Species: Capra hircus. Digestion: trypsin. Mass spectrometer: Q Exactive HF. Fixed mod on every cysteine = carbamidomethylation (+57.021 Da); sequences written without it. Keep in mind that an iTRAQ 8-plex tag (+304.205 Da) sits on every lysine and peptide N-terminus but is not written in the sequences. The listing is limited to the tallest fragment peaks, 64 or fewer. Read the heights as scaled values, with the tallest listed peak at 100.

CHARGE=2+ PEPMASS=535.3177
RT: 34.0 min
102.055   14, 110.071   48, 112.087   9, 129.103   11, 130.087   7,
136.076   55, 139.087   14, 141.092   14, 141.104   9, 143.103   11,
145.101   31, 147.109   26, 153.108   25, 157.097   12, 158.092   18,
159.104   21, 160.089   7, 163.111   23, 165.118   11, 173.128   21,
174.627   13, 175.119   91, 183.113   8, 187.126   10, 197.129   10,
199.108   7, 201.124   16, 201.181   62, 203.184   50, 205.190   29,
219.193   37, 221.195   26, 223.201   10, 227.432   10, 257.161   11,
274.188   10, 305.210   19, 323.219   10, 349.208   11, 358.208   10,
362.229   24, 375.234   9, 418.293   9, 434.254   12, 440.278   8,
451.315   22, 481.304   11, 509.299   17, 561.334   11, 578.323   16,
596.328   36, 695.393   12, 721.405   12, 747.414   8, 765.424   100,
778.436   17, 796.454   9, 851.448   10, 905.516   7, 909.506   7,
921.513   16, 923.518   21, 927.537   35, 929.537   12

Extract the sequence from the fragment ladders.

A precursor at m/z 535.3177 with charge 2+ means a neutral mass of 1068.621 Da.

The y ladder begins at 19.018 (water plus a proton) and is read from the C-terminus:
y1 175.119: +156.101 = R
y2 274.188: +99.069 = V
y3 375.234: +101.046 = T
y5 561.334: +186.100 = possibly S + V
What remains between the final y ion and the whole peptide (MH+)? 508.29 = possibly F + G, after taking off the terminal +304.21

Take a proton (1.007) as the start and read the b series from the N-terminus:
b1 362.229: +361.222 = G with the terminal +304.21
b2 509.299: +147.070 = F
b3 596.328: +87.029 = S
b4 695.393: +99.065 = V
b5 796.454: +101.061 = T
Subtract the last b ion from the whole peptide (MH+, less water): 255.16 = possibly R + V

The spectrum matches GFSVTVR, whose calculated mass is 1068.623 Da.

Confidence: confident
Assignments:
mz,ion
175.12,y1
274.19,y2
375.23,y3
561.33,y5
362.23,b1
509.30,b2
596.33,b3
695.39,b4
796.45,b5
158.09,y1-NH3
257.16,y2-NH3
358.21,y3-NH3
578.32,b3-H2O
778.44,b5-H2O
481.30,a2
112.09,imm. R-NH3
305.21,intact tag